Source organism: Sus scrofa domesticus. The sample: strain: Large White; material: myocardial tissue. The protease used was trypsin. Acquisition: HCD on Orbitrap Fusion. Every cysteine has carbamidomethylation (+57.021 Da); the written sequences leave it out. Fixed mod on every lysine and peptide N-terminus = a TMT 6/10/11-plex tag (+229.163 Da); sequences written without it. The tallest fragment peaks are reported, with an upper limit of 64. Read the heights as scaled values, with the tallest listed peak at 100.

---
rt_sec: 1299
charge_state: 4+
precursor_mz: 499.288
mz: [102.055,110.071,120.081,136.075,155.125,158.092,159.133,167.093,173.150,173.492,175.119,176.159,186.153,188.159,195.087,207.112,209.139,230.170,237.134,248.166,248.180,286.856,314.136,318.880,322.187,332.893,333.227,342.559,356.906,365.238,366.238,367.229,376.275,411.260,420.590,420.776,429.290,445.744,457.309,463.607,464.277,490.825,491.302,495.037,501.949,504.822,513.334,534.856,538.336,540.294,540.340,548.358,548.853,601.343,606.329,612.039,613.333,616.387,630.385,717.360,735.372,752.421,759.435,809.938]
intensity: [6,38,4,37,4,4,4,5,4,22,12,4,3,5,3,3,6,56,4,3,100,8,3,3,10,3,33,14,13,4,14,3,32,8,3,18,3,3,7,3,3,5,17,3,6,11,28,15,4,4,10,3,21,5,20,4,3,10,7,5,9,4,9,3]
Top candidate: RKNPAAYEN(deam)DK (almost certain)
Elemental formula: C79[13C]12H147N20[15N]3O26
Calculated mass: 1993.1201 Da
Intensity explained: 47%
Bonds covered: 8 of 10
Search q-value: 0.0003
Marked peaks:
102.055: imm E
136.075: imm Y
230.170: tag ion
318.880: b4+++
342.559: b5+++
366.238: b6+++
376.275: y1
420.590: b7+++
420.776: b3-NH3++
429.290: b3++
463.607: b8+++
491.302: y2
501.949: b9+++
504.822: b5-NH3++
513.334: b5++
540.294: b10+++
540.340: b6-NH3++
548.853: b6++
606.329: y3
630.385: b7++
717.360: y4-H2O
735.372: y4
752.421: b9++
809.938: b10++